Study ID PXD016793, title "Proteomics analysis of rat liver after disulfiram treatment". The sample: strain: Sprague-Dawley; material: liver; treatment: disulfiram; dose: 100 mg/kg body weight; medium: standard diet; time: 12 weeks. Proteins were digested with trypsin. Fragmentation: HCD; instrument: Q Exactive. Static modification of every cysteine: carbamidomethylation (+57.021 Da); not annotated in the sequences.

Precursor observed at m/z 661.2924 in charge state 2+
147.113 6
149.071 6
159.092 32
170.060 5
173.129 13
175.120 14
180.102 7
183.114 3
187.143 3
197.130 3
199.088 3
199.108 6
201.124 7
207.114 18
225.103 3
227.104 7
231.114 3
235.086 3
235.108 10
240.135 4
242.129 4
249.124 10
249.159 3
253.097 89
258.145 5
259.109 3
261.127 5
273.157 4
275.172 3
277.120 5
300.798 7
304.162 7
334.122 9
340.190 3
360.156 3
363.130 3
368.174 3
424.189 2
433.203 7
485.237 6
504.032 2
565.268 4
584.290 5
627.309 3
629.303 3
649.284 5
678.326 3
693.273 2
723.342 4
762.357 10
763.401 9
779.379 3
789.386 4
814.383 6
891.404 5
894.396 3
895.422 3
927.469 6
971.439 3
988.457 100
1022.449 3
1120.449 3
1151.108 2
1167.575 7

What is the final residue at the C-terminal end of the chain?
Arginine (R).

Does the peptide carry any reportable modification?
Yes, report oxidation on M2.

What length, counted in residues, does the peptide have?
The peptide has 10 residues.

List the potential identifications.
{"WM[+15.9949]PEITDEER": "99%"}

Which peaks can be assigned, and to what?
Imm-W = 159.092 | y1 = 175.120 | y2 = 304.162 | b2 = 334.122 | y3 = 433.203 | y5 = 649.284 | y6 = 762.357 | y7 = 891.404 | y8-NH3 = 971.439 | y8 = 988.457